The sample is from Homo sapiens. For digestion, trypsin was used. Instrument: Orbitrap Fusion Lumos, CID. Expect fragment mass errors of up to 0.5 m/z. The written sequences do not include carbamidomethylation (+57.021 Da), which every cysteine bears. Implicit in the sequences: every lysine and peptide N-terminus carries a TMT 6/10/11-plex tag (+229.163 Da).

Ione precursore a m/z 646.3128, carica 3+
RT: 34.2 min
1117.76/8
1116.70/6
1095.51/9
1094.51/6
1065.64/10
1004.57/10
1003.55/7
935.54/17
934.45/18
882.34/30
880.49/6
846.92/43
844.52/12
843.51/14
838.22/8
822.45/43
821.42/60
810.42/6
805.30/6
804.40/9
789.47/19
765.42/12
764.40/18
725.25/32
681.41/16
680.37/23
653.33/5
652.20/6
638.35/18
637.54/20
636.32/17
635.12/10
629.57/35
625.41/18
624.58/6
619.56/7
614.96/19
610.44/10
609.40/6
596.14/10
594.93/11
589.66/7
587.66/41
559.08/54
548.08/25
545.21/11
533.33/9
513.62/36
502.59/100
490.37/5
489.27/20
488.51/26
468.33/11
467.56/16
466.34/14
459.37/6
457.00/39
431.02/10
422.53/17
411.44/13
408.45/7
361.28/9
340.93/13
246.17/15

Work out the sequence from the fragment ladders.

Taking the precursor at m/z 646.3128 with its charge of 3+, we get a neutral mass of 1935.917 Da.

Reading from the C-terminal end, the y series starts at water plus a proton (19.018):
y2 246.17: +227.15 = a mass that would fit A + R, or L/I + N, or Q + V
y3 361.28: +115.11 = D
y4 489.27: +127.99 = Q
y5 636.32: +147.05 = possibly F, or M(+15.99)
y6 764.40: +128.08 = Q
y7 821.42: +57.02 = G
y8 934.45: +113.03 = L/I
y9 1094.51: +160.06 = C(+57.02)
Whole peptide (MH+) minus the last y ion: 842.41 = residues not identified by this step

b ladder, read from the N-terminal end, beginning with a proton (1.007):
b(n) 609.40: +608.39 = residues not identified by this step
b(n) 680.37: +70.97 = A
b(n) 843.51: +163.14 = Y
b(n) 1003.55: +160.04 = C(+57.02)
b(n) 1116.70: +113.15 = L/I

The steps fix [gap 608.39]AYCLGQ[gap 147.05]QD[gap 227.15], where a mass stands for residues that they leave open. Each L may be isoleucine.

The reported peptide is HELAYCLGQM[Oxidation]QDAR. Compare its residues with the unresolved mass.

[TMT6plex]-HEL accounts for the 608.39 gap (calc. 608.349).
M[Oxidation] accounts for the 147.05 gap (calc. 147.035).
AR accounts for the 227.15 gap (calc. 227.138).
The whole peptide comes to 1935.913 Da, against 1935.917 measured.

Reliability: very high
Peak labels:
- y2, 246.17
- b4++, 340.93
- y3, 361.28
- y7++, 411.44
- b5++, 422.53
- y4, 489.27
- y4 13C, 490.37
- b6++, 502.59
- y9++, 548.08
- b7++, 559.08
- b8++, 587.66
- b3, 609.40
- y10++, 629.57
- y5, 636.32
- b4, 680.37
- b10++, 725.25
- y6, 764.40
- y7-NH3, 804.40
- y7, 821.42
- b5, 843.51
- y8, 934.45
- b6, 1003.55
- y9, 1094.51
- b7, 1116.70